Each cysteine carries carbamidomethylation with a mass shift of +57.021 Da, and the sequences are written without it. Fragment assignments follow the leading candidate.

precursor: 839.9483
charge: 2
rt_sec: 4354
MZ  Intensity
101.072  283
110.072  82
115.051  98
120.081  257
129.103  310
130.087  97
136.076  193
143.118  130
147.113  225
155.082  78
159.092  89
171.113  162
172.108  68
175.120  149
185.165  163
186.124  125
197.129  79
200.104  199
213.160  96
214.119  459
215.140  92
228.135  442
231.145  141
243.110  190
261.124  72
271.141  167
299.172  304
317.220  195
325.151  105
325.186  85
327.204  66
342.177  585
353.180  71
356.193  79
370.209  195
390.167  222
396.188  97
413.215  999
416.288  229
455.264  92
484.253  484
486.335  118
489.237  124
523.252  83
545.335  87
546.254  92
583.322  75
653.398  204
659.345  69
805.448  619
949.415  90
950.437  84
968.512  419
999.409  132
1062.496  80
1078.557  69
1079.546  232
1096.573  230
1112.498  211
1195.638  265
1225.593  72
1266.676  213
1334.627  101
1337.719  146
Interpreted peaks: y(1) +K 147.113; y(3) +GI 317.220; y(4) +V 416.288; y(5) +E 545.335; y(7) +PY 805.448; y(8) +Y 968.512; y(9) +Q 1096.573; y(10) +V 1195.638; y(11) +A 1266.676; y(12) +A 1337.719; b(1) +[Carbamyl]-A 115.051; b(2) +V 214.119; b(3) +Q 342.177; b(4) +A 413.215; b(5) +A 484.253; b(6) +V 583.322; y(1)-H2O 129.103; y(1)-NH3 130.087; y(9)-H2O 1078.557; y(9)-NH3 1079.546; b(3)-NH3 325.151; b(4)-NH3 396.188; a(2) 186.124; AV-CO internal 143.118; AV internal 171.113; QA-CO internal 172.108; QA internal 200.104; VQ internal 228.135; YP internal 261.124; QAA internal 271.141; VQA internal 299.172; VQAA internal 370.209; PYE internal 390.167; PYEV internal 489.237; PYEVG internal 546.254; PYEVGI internal 659.345; imm(Q) 101.072; imm(Y) 136.076
Best candidate: [Carbamyl]-AVQAAVQYPYEVGIK, 90%
Precursor mass error: +5.6 ppm | Explained intensity: 75% | Cleavages seen: 12 of 14 | Protein match: Peroxisomal bifunctional enzyme (EHHADH, Q08426) | Organism: Homo sapiens | Order taken from the database: P9-Y10, G13-I14

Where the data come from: The biological material was derived from Homo sapiens. Sample conditions: material: liver tissue; method: LC-MS/MS, Q Exactive HF. Proteins were proteolysed with trypsin. Note that fragmentation was by HCD.